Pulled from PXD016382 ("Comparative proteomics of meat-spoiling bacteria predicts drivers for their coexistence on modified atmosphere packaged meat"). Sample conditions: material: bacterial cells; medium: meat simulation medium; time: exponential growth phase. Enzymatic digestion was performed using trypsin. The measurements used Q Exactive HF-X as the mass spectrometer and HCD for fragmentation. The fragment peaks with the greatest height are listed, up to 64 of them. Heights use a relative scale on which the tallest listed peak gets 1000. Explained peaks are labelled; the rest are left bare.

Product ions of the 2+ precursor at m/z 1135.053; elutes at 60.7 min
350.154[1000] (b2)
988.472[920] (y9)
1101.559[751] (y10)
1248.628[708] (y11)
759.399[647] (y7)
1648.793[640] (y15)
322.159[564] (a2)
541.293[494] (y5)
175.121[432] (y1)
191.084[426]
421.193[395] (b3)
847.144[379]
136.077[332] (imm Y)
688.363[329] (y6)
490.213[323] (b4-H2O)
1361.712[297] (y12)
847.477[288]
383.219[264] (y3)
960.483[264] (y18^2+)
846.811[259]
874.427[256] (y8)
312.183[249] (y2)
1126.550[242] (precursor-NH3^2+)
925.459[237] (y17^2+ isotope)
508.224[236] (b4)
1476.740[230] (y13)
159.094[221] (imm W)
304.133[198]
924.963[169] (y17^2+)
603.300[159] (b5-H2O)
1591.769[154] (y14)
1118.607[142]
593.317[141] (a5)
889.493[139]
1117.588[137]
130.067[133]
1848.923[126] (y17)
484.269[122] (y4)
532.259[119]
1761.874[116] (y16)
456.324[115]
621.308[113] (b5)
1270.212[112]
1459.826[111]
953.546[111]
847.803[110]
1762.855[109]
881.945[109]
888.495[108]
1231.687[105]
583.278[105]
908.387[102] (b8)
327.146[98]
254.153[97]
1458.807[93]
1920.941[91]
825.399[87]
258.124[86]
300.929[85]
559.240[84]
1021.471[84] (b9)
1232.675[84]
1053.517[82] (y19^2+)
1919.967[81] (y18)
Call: YWASLGDDLFINDAFGTAHR (prob. 99%)
Molecular formula: C104H145N27O31; Theoretical neutral mass: 2268.0600 Da; Intensity explained: 74%; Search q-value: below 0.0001; Precursor neutral mass: 2268.091 Da; Order taken from the database: none